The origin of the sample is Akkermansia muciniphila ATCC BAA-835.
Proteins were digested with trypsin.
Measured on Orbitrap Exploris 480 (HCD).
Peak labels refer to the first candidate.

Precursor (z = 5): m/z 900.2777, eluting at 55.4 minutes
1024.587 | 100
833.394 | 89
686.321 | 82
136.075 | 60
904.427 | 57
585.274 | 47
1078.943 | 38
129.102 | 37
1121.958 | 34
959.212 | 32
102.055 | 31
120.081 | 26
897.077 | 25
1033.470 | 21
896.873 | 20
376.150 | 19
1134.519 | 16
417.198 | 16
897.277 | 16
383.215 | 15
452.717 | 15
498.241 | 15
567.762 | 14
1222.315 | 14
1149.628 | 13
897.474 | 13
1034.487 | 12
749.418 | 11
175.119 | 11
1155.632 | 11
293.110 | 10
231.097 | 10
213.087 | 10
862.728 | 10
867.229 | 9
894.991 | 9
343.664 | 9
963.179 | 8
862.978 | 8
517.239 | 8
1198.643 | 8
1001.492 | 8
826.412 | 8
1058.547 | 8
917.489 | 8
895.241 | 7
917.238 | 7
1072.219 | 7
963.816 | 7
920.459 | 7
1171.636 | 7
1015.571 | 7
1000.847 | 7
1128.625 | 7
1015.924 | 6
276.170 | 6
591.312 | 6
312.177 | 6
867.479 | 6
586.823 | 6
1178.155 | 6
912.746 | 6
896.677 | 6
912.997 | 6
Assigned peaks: 102.055 = imm(E), 120.081 = imm(F), 136.075 = imm(Y), 175.119 = y1, 213.087 = internal-ET-H2O, 231.097 = internal-ET, 276.170 = b2, 312.177 = y2, 343.664 = y6 2+, 383.215 = y3, 417.198 = y7 2+, 452.717 = y8 2+, 498.241 = y4, 517.239 = y9 2+, 567.762 = y10 2+, 585.274 = y5, 591.312 = b5, 686.321 = y6, 749.418 = b13 2+, 833.394 = y7, 896.677 = prec-H2O 5+, 896.873 = prec-NH3 5+, 897.077 = prec-NH3 5+ isotope, 897.277 = prec-NH3 5+ 2nd isotope, 897.474 = prec-NH3 5+ 3rd isotope, 904.427 = y8, 920.459 = y25 3+, 959.212 = b26 3+, 1000.847 = y27 3+, 1024.587 = b28 3+, 1033.470 = y9, 1058.547 = b9, 1078.943 = b29 3+, 1121.958 = b30 3+, 1128.625 = b20 2+, 1134.519 = y10, 1155.632 = b31 3+, 1171.636 = b10, 1178.155 = b21 2+, 1198.643 = b32 3+, 1222.315 = b33 3+
Rank 1: KFSIDELPQLINVLKGEMSLVGPRPLPVYETEAFTSDAHR
Assignment confidence: 99%
Other contenders: nothing close
Formula: C203H322N52O61S
Explained intensity: 81%
Bond coverage: 21 of 39
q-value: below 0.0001
Protein's organism: Akkermansia muciniphila
Measured neutral mass: 4496.352 Da
Stretches of unproven order: K1-F2, S3-D5, E6-Q9, I11-V13, L14-K15, G16-L20, G22-L26, P27-V28